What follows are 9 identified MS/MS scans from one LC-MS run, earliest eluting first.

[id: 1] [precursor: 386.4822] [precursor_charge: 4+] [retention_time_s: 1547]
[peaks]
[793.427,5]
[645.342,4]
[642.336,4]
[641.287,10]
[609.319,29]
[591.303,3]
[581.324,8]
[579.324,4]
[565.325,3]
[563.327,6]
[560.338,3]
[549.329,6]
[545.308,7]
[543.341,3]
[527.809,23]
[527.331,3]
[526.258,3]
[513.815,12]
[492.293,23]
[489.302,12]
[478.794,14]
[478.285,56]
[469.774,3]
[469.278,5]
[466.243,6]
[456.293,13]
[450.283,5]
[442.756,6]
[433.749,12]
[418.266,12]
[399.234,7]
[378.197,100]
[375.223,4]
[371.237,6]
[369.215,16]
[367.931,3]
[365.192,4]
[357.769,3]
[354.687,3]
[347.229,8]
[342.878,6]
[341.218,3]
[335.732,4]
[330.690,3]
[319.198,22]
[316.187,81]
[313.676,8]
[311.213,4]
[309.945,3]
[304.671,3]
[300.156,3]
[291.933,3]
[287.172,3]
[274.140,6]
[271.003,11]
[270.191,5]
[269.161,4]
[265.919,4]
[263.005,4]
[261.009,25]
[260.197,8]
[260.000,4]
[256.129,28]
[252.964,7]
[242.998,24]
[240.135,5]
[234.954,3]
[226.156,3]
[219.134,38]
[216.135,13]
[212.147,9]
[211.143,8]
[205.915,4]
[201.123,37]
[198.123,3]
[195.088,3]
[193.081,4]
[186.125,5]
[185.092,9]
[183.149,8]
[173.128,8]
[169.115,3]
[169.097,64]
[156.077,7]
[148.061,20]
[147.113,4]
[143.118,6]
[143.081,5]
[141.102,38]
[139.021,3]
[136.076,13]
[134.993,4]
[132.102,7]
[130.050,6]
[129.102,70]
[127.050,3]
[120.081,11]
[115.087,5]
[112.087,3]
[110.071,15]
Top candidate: RNKERISVAAASKL
ID confidence: fairly high
Could also be: nothing close
Mods: none | Error: -0.3 ppm | Share of listed intensity explained: 13% | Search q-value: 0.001 | Protein match: Proteasome subunit beta type-5 (PSMB5, P28074) | Stretches of unproven order: R1-S7
Ion assignments:
112.087	R-NH3 immonium
132.102	y1
201.123	y4-NH3²⁺
260.197	y2
347.229	y3
418.266	y4
433.749	b7-H2O²⁺
442.756	b7²⁺
489.302	y5
492.293	b8²⁺
527.809	b9²⁺
560.338	y6
563.327	b10²⁺

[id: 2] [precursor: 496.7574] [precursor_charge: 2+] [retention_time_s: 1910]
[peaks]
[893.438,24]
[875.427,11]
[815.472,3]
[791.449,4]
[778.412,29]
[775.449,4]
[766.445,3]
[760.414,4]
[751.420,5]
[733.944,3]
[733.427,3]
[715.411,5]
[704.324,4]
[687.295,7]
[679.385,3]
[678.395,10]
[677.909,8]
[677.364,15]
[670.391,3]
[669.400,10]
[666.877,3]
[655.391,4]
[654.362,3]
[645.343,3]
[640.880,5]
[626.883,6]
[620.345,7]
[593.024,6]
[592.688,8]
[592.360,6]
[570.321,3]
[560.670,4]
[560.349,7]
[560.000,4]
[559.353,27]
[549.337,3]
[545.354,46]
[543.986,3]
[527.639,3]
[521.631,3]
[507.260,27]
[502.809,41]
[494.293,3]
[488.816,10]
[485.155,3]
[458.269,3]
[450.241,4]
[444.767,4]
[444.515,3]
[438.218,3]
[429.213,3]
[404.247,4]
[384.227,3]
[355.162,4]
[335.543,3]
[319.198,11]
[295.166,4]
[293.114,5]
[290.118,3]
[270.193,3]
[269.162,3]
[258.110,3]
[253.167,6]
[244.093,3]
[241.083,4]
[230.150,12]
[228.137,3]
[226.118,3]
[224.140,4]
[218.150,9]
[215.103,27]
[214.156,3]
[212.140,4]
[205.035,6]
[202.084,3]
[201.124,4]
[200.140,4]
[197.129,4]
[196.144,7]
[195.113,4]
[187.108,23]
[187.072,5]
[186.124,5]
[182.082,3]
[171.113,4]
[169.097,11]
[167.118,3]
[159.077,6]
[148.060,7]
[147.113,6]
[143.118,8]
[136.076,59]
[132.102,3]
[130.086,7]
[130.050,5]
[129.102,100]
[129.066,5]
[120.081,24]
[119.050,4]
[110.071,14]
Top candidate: VDTGIGMTKA
ID confidence: high
Could also be: nothing close
Mods: none | Error: -0.6 ppm | Share of listed intensity explained: 24% | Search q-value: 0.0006 | Stretches of unproven order: K9-A10
Ion assignments:
187.108	a2
200.140	y2-H2O
201.124	y2-NH3
215.103	b2
218.150	y2
290.118	internal GMT
319.198	y3
355.162	b4-H2O
438.218	y9-H2O²⁺
450.241	y4
507.260	y5
620.345	y6
677.364	y7
778.412	y8
875.427	y9-H2O
893.438	y9

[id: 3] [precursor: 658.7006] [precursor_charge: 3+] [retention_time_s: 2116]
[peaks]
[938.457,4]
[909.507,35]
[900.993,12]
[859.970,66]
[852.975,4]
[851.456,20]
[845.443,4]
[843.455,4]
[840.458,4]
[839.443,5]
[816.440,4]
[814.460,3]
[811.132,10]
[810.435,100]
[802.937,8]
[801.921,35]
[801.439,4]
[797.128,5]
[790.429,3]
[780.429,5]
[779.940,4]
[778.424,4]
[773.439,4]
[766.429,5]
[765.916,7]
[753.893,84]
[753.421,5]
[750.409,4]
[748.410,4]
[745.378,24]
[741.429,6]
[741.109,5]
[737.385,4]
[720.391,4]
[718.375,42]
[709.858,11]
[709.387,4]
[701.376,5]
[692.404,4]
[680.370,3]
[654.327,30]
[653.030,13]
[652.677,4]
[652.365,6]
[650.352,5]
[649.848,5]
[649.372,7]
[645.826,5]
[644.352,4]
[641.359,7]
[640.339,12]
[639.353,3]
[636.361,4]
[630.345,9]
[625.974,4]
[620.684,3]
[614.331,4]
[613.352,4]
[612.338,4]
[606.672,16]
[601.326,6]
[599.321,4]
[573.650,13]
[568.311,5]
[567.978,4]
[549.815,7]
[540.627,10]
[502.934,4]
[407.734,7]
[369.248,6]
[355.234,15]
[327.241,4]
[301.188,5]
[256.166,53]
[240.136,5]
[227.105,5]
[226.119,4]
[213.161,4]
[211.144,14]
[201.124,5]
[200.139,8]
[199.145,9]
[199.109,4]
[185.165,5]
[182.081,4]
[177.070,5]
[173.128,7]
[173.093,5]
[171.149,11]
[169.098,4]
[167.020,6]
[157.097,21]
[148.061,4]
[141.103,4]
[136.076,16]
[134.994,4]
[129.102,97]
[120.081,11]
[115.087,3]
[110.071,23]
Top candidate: GVVVLAKSYNEQRIRQN
ID confidence: fairly high
Could also be: nothing close
Mods: none | Error: -0.3 ppm | Share of listed intensity explained: 66% | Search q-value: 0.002 | Stretches of unproven order: G1-V2, S8-E11, Q12-N17
Ion assignments:
129.102	a2
136.076	Y immonium
157.097	b2
171.149	internal VV-CO
185.165	internal VL-CO
199.145	internal VV
200.139	internal AK
213.161	internal VL
256.166	b3
327.241	a4
355.234	b4
407.734	y6²⁺
573.650	y14³⁺
606.672	y15³⁺
653.030	parent-NH3³⁺
654.327	y10²⁺
709.858	y11-NH3²⁺
718.375	y11²⁺
745.378	y12-NH3²⁺
753.893	y12²⁺
801.921	y13-NH3²⁺
810.435	y13²⁺
814.460	y6
851.456	y14-NH3²⁺
859.970	y14²⁺
900.993	y15-NH3²⁺
909.507	y15²⁺

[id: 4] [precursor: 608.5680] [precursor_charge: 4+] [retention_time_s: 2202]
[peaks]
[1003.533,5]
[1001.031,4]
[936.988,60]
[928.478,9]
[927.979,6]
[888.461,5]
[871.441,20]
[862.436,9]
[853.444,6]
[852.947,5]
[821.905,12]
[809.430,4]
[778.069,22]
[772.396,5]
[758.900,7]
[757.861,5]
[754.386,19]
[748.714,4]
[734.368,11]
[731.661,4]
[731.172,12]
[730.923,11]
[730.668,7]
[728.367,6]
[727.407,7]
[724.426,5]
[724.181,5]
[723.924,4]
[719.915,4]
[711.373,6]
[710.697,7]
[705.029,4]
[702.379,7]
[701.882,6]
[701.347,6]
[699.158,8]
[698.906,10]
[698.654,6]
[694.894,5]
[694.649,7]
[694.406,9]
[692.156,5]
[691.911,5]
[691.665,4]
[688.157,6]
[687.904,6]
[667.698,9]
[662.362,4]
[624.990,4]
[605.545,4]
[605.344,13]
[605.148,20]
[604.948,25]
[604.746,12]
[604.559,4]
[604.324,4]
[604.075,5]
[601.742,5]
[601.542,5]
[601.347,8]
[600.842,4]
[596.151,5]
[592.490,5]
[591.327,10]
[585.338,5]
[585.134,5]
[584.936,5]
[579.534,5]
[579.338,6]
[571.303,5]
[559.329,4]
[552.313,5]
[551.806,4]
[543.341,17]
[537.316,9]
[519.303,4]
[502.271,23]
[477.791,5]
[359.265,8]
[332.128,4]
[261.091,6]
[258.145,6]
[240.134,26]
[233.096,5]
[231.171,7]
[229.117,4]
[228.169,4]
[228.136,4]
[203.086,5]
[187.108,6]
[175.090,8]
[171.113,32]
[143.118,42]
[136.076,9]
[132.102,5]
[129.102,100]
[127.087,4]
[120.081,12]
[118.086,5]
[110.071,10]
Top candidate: VAMEKPASTNSDDVRDEKVKVL
ID confidence: high
Could also be: nothing close
Mods: none | Error: +0.2 ppm | Share of listed intensity explained: 34% | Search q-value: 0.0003 | Protein match: Glucose-6-phosphate 1-dehydrogenase (G6PD, P11413) | Stretches of unproven order: S11-D12, V14-V19
Ion assignments:
132.102	y1
143.118	a2
171.113	b2
231.171	y2
332.128	internal AME
359.265	y3
543.341	y9²⁺
600.842	y10²⁺
604.075	parent-H2O⁴⁺
604.324	parent-H2O⁴⁺ iso1
624.990	y17³⁺
667.698	y18³⁺
691.665	b19³⁺
701.882	y12²⁺
702.379	y12²⁺ iso1
710.697	y19³⁺
734.368	b20³⁺
754.386	y20³⁺
758.900	y13²⁺
778.069	y21³⁺
809.430	y14²⁺
852.947	y15²⁺
853.444	y15²⁺ iso1
888.461	y16²⁺
927.979	y17-H2O²⁺
928.478	y17-NH3²⁺
936.988	y17²⁺
1001.031	y18²⁺

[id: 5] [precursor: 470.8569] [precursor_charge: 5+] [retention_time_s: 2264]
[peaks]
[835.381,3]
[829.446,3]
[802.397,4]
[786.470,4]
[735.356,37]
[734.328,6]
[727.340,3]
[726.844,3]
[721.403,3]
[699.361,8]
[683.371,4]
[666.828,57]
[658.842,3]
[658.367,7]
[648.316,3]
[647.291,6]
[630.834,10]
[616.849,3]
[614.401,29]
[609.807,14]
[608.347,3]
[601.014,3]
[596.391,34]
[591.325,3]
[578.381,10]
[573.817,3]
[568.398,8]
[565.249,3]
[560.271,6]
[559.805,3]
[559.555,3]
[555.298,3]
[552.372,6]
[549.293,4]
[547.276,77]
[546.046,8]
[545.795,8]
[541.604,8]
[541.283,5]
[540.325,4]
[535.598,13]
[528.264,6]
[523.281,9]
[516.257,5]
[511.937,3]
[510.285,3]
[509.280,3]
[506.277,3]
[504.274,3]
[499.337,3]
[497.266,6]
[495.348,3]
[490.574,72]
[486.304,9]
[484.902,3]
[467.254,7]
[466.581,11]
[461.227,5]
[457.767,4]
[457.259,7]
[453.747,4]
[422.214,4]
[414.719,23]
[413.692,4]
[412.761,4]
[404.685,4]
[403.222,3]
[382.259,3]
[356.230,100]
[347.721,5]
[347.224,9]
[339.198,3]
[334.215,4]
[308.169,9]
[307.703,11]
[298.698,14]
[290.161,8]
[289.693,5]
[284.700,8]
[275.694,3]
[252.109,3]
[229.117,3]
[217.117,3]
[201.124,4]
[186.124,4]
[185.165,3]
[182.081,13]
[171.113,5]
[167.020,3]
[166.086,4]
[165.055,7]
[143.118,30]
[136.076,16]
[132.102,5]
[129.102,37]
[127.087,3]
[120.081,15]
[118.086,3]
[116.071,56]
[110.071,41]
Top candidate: GLHNVRQTSMFPRDPKRLTP
ID confidence: high
Could also be: nothing close
Mods: none | Error: -0.3 ppm | Share of listed intensity explained: 46% | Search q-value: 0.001 | Protein match: Aspartate--tRNA ligase, cytoplasmic (DARS1, P14868) | Stretches of unproven order: G1-L2, V5-R6, M10-F11, P12-D14, R17-L18
Ion assignments:
110.071	H immonium
116.071	y1
120.081	F immonium
143.118	a2
171.113	b2
217.117	y2
252.109	internal HN
290.161	b3-H2O
298.698	y5-H2O²⁺
307.703	y5²⁺
308.169	b3
339.198	b6²⁺
347.224	y6-H2O²⁺
356.230	y6²⁺
382.259	internal PKR
403.222	b7²⁺
422.214	b4
453.747	b8²⁺
467.254	parent-H2O⁵⁺
486.304	y4
497.266	b9²⁺
499.337	internal KRLT
516.257	internal FPRD
540.325	y9²⁺
547.276	b14³⁺
596.391	y5-H2O
614.401	y5

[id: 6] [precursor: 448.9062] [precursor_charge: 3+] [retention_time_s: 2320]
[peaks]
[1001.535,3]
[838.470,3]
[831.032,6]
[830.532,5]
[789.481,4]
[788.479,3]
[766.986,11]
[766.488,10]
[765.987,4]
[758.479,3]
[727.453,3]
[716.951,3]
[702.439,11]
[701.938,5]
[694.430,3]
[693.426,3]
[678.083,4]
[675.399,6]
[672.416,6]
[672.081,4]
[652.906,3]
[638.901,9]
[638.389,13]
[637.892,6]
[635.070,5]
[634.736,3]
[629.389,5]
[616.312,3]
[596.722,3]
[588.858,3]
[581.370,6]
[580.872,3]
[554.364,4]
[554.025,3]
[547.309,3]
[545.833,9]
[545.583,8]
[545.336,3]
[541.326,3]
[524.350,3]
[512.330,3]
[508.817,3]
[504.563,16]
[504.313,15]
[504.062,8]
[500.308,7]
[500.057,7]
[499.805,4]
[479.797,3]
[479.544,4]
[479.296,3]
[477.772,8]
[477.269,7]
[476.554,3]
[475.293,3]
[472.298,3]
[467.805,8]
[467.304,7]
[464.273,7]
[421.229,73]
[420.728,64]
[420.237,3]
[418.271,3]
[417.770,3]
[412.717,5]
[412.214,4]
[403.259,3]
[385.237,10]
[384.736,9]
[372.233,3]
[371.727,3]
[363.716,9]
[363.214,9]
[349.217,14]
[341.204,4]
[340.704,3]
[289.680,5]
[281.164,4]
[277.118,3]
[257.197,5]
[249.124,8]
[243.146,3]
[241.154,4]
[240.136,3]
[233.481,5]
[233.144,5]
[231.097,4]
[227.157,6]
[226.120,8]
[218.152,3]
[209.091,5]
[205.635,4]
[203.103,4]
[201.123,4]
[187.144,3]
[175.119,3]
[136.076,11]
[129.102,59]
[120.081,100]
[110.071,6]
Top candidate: LTEYYKSLEKA
ID confidence: fairly high
Could also be: nothing close
Mods: none | Error: -0.4 ppm | Share of listed intensity explained: 5% | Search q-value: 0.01 | Protein match: Bifunctional 3'-phosphoadenosine 5'-phosphosulfate synthase 1 (PAPSS1, O43252) | Stretches of unproven order: T2-E3, S7-E9, K10-A11
Ion assignments:
136.076	Y immonium
187.144	a2
201.123	y2-NH3
218.152	y2
547.309	y5
616.312	y10²⁺
675.399	y6
838.470	y7
1001.535	y8

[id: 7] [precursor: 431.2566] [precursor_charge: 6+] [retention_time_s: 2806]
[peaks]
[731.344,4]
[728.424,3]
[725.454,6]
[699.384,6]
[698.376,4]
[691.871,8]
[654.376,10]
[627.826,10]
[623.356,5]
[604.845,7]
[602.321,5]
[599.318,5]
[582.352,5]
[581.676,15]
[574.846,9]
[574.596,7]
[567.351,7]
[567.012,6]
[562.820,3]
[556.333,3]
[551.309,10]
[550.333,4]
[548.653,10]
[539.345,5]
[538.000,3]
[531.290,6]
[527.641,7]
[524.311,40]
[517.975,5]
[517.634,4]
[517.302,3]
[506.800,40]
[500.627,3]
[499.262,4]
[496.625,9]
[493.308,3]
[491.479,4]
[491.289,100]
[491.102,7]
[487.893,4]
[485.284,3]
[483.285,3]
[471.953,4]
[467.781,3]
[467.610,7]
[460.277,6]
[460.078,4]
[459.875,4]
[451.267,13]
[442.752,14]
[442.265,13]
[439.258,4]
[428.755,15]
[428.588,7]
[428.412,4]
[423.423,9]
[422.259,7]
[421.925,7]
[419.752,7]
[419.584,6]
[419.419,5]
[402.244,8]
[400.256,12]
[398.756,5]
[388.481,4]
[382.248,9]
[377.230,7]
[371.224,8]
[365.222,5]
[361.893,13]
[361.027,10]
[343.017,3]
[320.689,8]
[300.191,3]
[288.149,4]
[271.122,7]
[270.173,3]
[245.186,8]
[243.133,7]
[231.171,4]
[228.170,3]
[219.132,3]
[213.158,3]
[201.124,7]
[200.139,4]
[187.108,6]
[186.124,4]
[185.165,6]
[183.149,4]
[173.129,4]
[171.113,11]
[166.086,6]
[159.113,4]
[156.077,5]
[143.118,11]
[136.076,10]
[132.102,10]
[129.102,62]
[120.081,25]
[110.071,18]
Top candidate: MRPVRLMKVFVTRRIPAEGRVA
ID confidence: high
Could also be: nothing close
Mods: none | Error: +0.9 ppm | Share of listed intensity explained: 39% | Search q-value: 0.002 | Protein match: Glyoxylate reductase/hydroxypyruvate reductase (GRHPR, Q9UBQ7) | Stretches of unproven order: M1-R2, P3-R5, V11-I15, G19-A22
Ion assignments:
120.081	F immonium
171.113	y2-H2O
271.122	b2-NH3
288.149	b2
320.689	b5²⁺
371.224	b9³⁺
377.230	b6²⁺
402.244	y4
442.265	y12³⁺
442.752	b7²⁺
491.289	y13³⁺
506.800	b8²⁺
517.302	parent⁵⁺
524.311	y14³⁺
531.290	y5
556.333	b9²⁺
567.012	y15³⁺
567.351	y15³⁺ iso1
602.321	y6
604.845	y11-NH3²⁺
654.376	y12-NH3²⁺
699.384	y7
725.454	internal PVRLMK

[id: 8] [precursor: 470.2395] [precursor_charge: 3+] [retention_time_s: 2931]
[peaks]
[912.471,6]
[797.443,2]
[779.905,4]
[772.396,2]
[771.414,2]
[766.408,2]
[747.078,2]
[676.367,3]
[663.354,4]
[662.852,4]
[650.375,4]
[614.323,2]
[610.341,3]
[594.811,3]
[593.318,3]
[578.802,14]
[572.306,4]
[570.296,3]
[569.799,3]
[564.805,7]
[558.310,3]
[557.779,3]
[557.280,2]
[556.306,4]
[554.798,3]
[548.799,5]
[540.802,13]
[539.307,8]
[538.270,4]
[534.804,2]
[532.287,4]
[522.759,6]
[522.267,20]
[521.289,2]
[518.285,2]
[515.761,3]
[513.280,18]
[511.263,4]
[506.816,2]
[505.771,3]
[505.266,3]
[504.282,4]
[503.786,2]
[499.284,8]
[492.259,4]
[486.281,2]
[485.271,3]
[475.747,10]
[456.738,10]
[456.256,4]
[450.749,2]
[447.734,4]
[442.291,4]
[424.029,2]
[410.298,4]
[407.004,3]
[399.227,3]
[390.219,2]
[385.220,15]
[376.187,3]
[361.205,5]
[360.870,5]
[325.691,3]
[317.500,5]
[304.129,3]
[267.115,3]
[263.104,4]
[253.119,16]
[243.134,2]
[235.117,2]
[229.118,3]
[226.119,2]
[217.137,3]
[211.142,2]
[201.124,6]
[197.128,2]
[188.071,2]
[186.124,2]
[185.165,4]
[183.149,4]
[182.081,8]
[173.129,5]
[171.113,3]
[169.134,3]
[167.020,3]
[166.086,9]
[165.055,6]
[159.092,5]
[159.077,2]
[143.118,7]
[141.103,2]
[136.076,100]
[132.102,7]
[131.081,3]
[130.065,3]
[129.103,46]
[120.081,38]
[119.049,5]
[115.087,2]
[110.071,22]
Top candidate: RLDHKFDLMYA
ID confidence: high
Could also be: nothing close
Mods: none | Error: -0.2 ppm | Share of listed intensity explained: 44% | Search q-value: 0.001 | Stretches of unproven order: R1-D3, H4-K5, Y10-A11
Ion assignments:
110.071	H immonium
120.081	F immonium
136.076	Y immonium
201.124	internal LD-CO
229.118	internal LD
253.119	y2
263.104	internal FD
325.691	b5²⁺
376.187	internal FDL
385.220	b3
390.219	b6-H2O²⁺
399.227	b6²⁺
447.734	b7-H2O²⁺
456.738	b7²⁺
504.282	internal KFDL
513.280	b8²⁺
569.799	b9-H2O²⁺
570.296	b9-H2O²⁺ iso1
578.802	b9²⁺
650.375	b5
797.443	b6
912.471	b7

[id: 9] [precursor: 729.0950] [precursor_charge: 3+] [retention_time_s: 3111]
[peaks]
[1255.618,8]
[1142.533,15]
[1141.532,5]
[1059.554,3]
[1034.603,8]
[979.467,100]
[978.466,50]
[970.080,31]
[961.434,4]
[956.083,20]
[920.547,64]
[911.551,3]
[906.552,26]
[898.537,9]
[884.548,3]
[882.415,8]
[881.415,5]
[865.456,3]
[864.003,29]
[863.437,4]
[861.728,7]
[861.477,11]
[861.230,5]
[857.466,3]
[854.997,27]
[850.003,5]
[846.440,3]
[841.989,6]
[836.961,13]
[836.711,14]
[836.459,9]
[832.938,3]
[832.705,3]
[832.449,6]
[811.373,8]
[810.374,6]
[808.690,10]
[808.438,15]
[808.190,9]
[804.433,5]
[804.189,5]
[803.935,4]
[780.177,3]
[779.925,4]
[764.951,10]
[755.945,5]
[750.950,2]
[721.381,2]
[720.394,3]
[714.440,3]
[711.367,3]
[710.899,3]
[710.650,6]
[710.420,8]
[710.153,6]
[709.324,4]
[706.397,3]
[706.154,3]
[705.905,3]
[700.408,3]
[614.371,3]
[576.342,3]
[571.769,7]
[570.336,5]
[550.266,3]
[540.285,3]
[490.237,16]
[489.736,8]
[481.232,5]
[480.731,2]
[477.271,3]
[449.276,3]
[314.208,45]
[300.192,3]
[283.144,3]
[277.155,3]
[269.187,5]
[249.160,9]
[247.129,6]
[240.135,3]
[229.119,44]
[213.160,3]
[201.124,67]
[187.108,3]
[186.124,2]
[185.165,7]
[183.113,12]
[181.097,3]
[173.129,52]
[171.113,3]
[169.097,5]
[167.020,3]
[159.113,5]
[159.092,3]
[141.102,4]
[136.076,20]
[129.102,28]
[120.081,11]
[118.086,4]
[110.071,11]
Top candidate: IVRYTRKVPQVSTPTLVEV
ID confidence: fairly high
Could also be: nothing close
Mods: none | Error: +0.1 ppm | Share of listed intensity explained: 28% | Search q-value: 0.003 | Protein match: Albumin (ALB, P02769) | Stretches of unproven order: I1-V2, R3-T13, P14-T15
Ion assignments:
118.086	y1
136.076	Y immonium
185.165	a2
213.160	b2
229.119	y2-H2O
247.129	y2
314.208	internal TLV
755.945	b13-H2O²⁺
764.951	b13²⁺
854.997	b15-H2O²⁺
864.003	b15²⁺
920.547	b16²⁺
970.080	b17²⁺
1034.603	b18²⁺

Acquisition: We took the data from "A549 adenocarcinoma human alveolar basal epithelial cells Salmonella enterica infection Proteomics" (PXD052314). The study covers Escherichia coli and Homo sapiens. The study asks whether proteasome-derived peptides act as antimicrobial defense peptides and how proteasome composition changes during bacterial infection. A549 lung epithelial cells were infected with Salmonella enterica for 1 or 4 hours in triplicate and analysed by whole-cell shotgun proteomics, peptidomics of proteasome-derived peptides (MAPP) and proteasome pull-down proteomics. Conditions of this sample: strain: A549; material: cells. Protease digestion: not performed. Precursors were fragmented using HCD; instrument: Orbitrap Exploris 480.